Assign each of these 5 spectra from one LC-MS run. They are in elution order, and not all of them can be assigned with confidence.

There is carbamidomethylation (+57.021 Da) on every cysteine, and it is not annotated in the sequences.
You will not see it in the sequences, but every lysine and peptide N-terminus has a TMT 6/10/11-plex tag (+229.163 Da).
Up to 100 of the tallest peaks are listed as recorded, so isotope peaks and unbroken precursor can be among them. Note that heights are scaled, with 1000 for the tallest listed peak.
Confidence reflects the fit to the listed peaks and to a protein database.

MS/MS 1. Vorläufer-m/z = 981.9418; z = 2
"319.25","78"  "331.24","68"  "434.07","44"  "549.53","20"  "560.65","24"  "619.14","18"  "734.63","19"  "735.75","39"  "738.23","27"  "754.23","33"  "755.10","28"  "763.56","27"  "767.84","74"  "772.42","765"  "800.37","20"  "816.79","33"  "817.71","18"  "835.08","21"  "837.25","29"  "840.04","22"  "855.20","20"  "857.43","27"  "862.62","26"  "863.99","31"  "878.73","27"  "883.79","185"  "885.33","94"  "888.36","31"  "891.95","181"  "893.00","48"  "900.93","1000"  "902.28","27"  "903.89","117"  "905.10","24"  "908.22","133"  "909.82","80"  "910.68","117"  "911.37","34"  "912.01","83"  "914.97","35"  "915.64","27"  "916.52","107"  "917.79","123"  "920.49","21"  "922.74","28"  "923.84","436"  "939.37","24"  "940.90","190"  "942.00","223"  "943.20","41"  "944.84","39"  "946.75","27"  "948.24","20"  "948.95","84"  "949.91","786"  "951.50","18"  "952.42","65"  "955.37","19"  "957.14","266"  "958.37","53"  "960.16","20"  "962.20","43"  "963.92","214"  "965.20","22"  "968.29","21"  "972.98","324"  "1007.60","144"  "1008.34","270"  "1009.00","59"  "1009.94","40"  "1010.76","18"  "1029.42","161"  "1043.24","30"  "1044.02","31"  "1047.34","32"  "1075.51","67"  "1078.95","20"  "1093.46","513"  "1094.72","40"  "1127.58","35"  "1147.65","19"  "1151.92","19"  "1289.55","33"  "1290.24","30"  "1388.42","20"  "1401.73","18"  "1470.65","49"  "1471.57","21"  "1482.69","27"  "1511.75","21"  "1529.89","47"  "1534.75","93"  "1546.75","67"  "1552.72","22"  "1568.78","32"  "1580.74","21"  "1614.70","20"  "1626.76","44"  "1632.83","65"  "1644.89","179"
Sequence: TPM(ox)YGSQT(ph)PLQDGSR
ID confidence: 75%
Also possible: TPM(ox)YGS(ph)QTPLQDGSR (confidence 25%)
Positional isomers that this scan does not fully resolve.
From protein: Transcription elongation factor SPT5 (SUPT5H, O00267)
Peak identities for the first candidate: 772.42 (y7), 1093.46 (b8-H3PO4), 972.98 (precursor-H2O++), 1644.89 (b12), 1534.75 (y14-H3PO4), 319.25 (y3), 331.24 (b1), 1546.75 (b12-H3PO4), 1529.89 (b11), 434.07 (y4), 1626.76 (b12-H2O), 1127.58 (y11-H3PO4), 738.23 (b4), 1511.75 (b11-H2O), 1614.70 (y14-H2O), 1401.73 (b10)

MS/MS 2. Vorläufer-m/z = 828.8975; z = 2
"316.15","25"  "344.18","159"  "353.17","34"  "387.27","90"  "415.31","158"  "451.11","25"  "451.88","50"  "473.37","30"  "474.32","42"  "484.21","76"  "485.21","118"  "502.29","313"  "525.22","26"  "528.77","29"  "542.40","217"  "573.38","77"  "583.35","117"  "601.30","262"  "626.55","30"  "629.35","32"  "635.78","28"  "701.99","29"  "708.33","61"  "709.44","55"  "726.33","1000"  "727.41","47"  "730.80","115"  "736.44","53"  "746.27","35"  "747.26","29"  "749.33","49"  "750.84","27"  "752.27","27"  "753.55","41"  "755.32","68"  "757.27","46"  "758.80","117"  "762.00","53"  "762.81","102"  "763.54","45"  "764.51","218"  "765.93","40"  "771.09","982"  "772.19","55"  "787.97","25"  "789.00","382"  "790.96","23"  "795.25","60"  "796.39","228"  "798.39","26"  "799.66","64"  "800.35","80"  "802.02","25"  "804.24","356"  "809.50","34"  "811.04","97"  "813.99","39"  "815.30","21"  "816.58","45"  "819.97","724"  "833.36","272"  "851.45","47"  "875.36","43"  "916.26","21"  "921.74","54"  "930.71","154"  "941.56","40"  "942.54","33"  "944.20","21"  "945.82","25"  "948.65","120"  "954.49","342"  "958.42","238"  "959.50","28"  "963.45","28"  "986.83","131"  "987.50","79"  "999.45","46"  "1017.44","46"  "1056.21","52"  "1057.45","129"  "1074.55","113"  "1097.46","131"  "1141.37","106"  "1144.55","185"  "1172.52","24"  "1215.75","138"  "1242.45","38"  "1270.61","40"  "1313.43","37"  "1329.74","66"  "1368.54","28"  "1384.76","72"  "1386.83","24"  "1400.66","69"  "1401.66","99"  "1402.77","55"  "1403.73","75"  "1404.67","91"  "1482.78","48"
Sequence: NASVYS(ph)PSGPVNR
ID confidence: 98%
Intensity explained: 51%; Bond coverage: 11 of 12; From protein: E3 ubiquitin-protein ligase Topors (TOPORS, Q9NS56)
Peak identities: 726.33 (y7), 819.97 (precursor-H2O++), 502.29 (b3), 833.36 (b6-H3PO4), 601.30 (b4), 958.42 (y9-H3PO4), 764.51 (b5), 542.40 (y5), 1144.55 (y11-H3PO4), 344.18 (b1), 415.31 (b2), 1215.75 (y12-H3PO4), 1097.46 (b8-H2O), 1057.45 (y10-H3PO4), 485.21 (y4 or b3-NH3), 583.35 (b4-H2O), 1074.55 (b9-H3PO4), 387.27 (a2), 573.38 (a4), 484.21 (b3-H2O), 1384.76 (b12-H3PO4), 708.33 (y7-H2O), 795.25 (y8-H3PO4), 736.44 (a5), 1482.78 (b12), 727.41 (y7 M+1), 1017.44 (b8-H3PO4), 875.36 (y8-H2O), 474.32 (a3), 1270.61 (b11-H3PO4), 1242.45 (y11), 1313.43 (y12), 746.27 (b5-H2O), 629.35 (y6), 959.50 (y9-H3PO4 M+1), 1368.54 (b11), 525.22 (y5-NH3), 316.15 (a1), 1172.52 (b9)

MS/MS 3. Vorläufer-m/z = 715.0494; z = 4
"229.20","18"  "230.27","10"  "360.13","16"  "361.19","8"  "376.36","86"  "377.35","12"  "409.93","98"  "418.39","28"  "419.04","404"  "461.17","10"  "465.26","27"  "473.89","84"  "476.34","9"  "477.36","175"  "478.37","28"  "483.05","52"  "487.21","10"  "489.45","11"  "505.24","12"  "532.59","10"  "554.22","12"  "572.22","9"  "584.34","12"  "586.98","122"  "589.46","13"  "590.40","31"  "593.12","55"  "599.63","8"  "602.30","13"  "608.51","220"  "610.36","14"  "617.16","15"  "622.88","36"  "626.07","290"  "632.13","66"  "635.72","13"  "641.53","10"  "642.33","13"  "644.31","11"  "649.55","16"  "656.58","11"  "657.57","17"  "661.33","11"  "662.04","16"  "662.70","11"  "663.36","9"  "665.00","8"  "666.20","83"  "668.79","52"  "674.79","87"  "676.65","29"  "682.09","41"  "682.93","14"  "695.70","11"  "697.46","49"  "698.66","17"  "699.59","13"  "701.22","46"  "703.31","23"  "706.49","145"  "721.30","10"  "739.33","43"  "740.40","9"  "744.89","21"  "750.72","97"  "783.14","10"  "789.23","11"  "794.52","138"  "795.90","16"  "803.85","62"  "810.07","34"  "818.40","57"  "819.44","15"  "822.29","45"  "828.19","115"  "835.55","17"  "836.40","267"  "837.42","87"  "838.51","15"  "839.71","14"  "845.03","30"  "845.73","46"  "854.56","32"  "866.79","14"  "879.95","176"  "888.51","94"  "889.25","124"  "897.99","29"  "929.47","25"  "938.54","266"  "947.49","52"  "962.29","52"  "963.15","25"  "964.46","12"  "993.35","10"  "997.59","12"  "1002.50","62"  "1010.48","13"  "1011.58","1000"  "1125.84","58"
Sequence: Y(ph)GGDSDHPSDGETS(ph)VQPMMTK
ID confidence: 20%
Also possible: YGGDS(ph)DHPS(ph)DGETSVQPMMTK (confidence 20%); Y(ph)GGDSDHPS(ph)DGETSVQPMMTK (confidence 20%); Y(ph)GGDSDHPSDGET(ph)SVQPMMTK (confidence 15%)
Positional isomers that this scan does not fully resolve.
Peak identities for the first candidate: 1011.58 (b16++), 419.04 (y5++), 836.40 (y5), 938.54 (b15-H2O++), 608.51 (y3), 477.36 (y2), 837.42 (y5 M+1), 376.36 (y1), 1002.50 (b16-H2O++), 818.40 (y5-H2O), 962.29 (b16-H3PO4++), 739.33 (y4), 682.09 (y10-H3PO4++), 590.40 (y3-H2O), 897.99 (b14++), 478.37 (y2 M+1), 819.44 (y5-H2O M+1), 377.35 (y1 M+1), 740.40 (y4 M+1)

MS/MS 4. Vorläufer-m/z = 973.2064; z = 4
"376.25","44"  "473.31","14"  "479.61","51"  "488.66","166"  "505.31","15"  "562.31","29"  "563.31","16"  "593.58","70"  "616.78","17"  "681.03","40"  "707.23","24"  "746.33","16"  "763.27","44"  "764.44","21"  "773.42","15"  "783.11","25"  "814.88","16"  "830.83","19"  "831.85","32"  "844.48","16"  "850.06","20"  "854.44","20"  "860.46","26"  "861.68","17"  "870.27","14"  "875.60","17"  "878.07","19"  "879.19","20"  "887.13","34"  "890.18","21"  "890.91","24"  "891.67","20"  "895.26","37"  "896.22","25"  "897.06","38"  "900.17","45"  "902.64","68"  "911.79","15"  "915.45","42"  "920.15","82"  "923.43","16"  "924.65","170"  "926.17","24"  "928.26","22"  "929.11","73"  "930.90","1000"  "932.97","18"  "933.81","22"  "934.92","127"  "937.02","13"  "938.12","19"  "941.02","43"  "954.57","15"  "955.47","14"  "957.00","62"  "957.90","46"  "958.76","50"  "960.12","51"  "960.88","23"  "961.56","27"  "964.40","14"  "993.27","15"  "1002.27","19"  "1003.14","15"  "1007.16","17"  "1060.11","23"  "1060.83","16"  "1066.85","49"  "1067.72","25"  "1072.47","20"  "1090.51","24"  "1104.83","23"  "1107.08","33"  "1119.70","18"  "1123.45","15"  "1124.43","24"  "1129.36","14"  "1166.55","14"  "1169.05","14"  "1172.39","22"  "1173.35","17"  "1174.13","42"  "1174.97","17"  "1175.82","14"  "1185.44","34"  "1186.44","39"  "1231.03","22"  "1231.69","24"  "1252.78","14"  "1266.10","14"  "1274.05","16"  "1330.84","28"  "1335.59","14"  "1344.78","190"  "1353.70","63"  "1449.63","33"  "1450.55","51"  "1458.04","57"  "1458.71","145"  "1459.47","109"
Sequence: TRSWDY(ph)IEGQDETLENVNSGTPIPDSNGEK
ID confidence: 90%
Intensity explained: 11%; Bond coverage: 5 of 29; From protein: Rho GTPase-activating protein 21 (ARHGAP21, Q5T5U3)
Peak identities: 488.66 (y7++), 934.92 (y16-H2O++), 763.27 (y5), 376.25 (y1), 562.31 (y3), 860.46 (y6-H2O), 1231.69 (b7), 764.44 (y5 M+1)

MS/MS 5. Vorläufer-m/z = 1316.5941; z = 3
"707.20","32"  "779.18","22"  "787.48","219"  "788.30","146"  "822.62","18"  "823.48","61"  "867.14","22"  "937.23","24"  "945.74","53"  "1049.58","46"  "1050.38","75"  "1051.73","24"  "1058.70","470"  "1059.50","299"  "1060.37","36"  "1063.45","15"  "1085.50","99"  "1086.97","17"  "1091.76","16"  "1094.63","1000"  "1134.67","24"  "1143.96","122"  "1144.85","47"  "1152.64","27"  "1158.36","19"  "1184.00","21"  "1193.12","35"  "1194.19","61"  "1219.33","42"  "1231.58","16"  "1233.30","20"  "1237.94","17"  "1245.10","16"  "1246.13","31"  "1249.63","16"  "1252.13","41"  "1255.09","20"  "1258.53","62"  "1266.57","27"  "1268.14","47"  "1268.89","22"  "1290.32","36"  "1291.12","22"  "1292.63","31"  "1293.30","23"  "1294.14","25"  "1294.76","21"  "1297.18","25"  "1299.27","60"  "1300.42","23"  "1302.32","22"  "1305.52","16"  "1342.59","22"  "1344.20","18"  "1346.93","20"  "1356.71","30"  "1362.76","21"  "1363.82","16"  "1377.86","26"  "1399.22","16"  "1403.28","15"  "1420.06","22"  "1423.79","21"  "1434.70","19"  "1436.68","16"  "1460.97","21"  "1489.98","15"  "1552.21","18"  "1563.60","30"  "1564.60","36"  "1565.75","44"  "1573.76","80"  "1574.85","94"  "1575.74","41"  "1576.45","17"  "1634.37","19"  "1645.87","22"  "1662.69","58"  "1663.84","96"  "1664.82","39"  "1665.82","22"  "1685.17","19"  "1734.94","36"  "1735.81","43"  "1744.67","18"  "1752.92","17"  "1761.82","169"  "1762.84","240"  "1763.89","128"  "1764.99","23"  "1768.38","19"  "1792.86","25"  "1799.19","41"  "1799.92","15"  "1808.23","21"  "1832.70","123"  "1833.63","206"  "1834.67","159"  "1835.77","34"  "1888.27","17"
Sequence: LAS(ph)PS(ph)GSTSSGLEVVAPEGTSAPGGGPGTLDDSATICR
ID confidence: 20%
Also possible: LAS(ph)PSGS(ph)TSSGLEVVAPEGTSAPGGGPGTLDDSATICR (confidence 15%); LAS(ph)PSGSTSS(ph)GLEVVAPEGTSAPGGGPGTLDDSATICR (confidence 10%); LAS(ph)PSGSTS(ph)SGLEVVAPEGTSAPGGGPGTLDDSATICR (confidence 10%)
Positional isomers that this scan does not fully resolve.
Peak identities for the first candidate: 1058.70 (y22++ or b19++), 787.48 (y16++), 1761.82 (b15), 1832.70 (y19 or b16), 1143.96 (y24++ or b21-H2O++), 1663.84 (b15-H3PO4), 1574.85 (y16 M+1), 1573.76 (y16), 1050.38 (y9), 1662.69 (b14), 1735.81 (b16-H3PO4 M+1), 1564.60 (b14-H3PO4), 1734.94 (b16-H3PO4), 1193.12 (y25++), 707.20 (y6), 1152.64 (b21++), 937.23 (y8), 1342.59 (y28++)

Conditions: Species sampled: Homo sapiens. Sample details: strain: HEK293T; material: cells; extract: phosphopeptide enrichment (Fe-NTA); fraction: 4. enzyme=trypsin. Spectra were acquired by CID fragmentation; the instrument was Orbitrap Fusion Lumos. Low-resolution MS/MS; allow 0.5 m/z on fragment masses.